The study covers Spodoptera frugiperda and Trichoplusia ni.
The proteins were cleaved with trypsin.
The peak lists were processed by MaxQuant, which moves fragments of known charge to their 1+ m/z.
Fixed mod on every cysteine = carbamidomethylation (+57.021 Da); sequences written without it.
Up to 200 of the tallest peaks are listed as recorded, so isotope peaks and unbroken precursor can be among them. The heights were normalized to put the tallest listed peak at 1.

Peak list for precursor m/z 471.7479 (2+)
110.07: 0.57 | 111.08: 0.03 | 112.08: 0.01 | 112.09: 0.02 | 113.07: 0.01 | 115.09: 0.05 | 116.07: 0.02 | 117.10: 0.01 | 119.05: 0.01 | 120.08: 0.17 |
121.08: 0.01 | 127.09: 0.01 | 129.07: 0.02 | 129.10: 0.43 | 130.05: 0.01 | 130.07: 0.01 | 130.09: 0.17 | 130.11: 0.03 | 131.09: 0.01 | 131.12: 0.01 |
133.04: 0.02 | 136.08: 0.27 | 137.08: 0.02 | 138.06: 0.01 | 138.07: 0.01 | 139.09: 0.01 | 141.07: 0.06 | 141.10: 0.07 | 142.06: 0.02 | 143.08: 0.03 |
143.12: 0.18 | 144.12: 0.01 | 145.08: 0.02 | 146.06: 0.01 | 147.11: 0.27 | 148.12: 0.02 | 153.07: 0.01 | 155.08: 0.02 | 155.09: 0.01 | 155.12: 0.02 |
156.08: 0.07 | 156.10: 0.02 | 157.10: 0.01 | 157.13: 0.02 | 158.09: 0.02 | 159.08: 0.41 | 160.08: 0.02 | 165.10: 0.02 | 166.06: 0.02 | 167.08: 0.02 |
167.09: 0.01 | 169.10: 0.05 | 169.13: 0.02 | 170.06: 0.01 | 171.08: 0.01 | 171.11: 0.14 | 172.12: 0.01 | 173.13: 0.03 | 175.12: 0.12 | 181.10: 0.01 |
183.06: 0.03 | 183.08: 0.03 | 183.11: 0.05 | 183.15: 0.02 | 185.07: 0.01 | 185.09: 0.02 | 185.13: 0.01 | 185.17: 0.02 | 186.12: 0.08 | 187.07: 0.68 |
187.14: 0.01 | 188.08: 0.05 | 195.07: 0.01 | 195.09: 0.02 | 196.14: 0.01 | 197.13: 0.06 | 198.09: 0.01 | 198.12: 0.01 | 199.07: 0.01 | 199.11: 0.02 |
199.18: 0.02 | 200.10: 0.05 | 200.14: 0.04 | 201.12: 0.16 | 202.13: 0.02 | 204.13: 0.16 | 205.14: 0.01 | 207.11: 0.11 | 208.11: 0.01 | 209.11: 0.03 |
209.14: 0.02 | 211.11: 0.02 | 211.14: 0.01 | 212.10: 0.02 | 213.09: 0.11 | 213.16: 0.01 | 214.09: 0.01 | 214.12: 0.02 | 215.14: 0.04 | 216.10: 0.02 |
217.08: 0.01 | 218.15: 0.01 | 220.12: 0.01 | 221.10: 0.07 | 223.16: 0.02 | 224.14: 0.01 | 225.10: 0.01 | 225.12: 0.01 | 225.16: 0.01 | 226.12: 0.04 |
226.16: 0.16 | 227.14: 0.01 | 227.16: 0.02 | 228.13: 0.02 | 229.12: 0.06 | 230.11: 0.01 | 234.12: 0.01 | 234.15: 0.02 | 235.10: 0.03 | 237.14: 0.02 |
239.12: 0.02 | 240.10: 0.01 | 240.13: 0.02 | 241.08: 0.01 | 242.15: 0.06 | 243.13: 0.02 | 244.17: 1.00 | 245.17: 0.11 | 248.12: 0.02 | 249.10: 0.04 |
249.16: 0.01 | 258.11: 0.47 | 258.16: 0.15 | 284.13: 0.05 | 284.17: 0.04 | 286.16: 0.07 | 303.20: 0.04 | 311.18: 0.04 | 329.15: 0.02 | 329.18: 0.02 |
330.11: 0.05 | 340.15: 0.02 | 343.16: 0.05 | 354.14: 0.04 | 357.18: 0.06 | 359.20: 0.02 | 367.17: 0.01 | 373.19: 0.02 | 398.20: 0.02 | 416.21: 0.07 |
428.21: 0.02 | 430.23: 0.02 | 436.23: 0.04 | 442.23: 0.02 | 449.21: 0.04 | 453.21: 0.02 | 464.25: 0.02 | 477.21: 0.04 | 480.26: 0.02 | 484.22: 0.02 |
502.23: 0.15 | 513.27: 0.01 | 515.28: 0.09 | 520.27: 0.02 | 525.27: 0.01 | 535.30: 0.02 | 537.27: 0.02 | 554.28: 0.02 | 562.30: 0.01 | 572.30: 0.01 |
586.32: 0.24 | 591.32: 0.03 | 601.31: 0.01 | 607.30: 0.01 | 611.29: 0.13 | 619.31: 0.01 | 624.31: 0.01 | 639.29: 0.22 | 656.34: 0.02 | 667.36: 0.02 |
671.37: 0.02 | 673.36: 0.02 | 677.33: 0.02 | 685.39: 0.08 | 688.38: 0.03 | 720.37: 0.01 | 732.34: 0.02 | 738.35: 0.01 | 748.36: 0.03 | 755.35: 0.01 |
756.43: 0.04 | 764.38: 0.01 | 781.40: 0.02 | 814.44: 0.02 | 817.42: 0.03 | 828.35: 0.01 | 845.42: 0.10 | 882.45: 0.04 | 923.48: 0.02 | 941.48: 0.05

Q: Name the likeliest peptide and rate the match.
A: DAAVAVGDPK
Estimated probability: 99%

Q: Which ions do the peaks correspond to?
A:
mz,ion
129.10,y1-H2O
130.09,y1-NH3
131.09,y1-NH3 isotope
147.11,y1
148.12,y1 isotope
159.08,a2
160.08,a2 isotope
187.07,b2
188.08,b2 isotope
226.16,y2-H2O
227.14,y2-NH3
227.16,y2-H2O isotope
228.13,internal AVG
230.11,a3
240.10,b3-H2O
242.15,internal AAV
244.17,y2
245.17,y2 isotope
258.11,b3
329.18,a4
343.16,internal AVGD
357.18,b4
359.20,y3
398.20,y4-H2O
416.21,y4
428.21,b5
515.28,y5
586.32,y6
685.39,y7
756.43,y8

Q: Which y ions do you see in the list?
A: y1, y2, y3, y4, y5, y6, y7 and y8.

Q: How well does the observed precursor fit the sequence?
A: The error is -0.6 ppm, given a calculated m/z of 471.7482.